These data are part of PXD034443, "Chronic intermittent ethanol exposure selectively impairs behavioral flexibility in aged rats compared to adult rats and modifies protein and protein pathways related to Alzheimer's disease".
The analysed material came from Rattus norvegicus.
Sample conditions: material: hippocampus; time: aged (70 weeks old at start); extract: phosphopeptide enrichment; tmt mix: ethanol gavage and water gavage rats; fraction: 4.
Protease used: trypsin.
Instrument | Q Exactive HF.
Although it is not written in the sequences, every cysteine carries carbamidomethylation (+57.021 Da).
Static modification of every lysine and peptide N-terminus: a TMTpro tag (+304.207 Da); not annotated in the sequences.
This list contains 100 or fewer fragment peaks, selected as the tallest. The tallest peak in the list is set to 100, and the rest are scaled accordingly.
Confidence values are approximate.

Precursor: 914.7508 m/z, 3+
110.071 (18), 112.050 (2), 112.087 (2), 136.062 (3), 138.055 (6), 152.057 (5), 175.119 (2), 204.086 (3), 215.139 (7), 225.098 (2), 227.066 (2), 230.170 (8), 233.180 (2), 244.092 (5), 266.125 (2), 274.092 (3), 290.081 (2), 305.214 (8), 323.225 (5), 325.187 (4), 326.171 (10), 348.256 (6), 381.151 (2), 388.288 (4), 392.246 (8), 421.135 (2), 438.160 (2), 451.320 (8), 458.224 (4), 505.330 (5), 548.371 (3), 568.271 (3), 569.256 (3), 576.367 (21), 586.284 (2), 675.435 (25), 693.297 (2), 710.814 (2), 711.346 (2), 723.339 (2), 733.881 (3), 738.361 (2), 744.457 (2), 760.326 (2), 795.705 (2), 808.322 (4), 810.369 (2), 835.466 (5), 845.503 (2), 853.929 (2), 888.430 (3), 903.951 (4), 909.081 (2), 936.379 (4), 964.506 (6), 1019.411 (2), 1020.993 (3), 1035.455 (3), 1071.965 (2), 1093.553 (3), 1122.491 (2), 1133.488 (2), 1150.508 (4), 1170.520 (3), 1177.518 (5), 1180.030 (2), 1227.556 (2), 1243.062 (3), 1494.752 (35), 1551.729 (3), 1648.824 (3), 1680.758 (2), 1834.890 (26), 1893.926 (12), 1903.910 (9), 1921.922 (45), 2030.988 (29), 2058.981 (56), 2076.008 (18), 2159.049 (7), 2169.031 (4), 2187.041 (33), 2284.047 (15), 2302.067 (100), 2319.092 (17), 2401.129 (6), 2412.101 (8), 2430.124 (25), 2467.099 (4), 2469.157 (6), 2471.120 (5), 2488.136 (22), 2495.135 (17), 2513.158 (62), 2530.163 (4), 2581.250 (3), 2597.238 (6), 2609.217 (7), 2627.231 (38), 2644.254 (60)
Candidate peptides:
* SLAVCEESSARPGGESHQDQT[Phospho]L	0.60
* SLAVCEESSARPGGES[Phospho]HQDQTL	0.40
Too few site-determining ions to place the modification firmly.
From protein: Arpp-21 protein (Arpp21, A6I3K4)
Protein's organism: Rattus norvegicus
Neutral mass: 2741.231 Da
Assignments for the first candidate: immonium H 110.071; immonium R-17 112.087; y(2)-98 215.139; int. SH 225.098; int. QD 244.092; int. HQ 266.125; int. CE 290.081; tag ion 305.214; int. HQD 381.151; b(1) 392.246; y(4)-98 458.224; b(2) 505.330; a(3) 548.371; b(3) 576.367; y(5)-98 586.284; b(4) 675.435; y(6)-98 723.339; y(7)-98 810.369; b(5) 835.466; parent-17(3+) 909.081; b(6) 964.506; b(17)-18(2+) 1020.993; b(7) 1093.553; y(11)-98 1150.508; b(11) 1494.752; b(13) 1648.824; y(16)-98 1680.758; b(15) 1834.890; a(16) 1893.926; b(16)-18 1903.910; b(16) 1921.922; a(17) 2030.988; b(17) 2058.981; a(18) 2159.049; b(18)-18 2169.031; b(18) 2187.041; b(19)-18 2284.047; b(19) 2302.067; b(20)-18 2412.101; b(20) 2430.124; b(21)-98 2513.158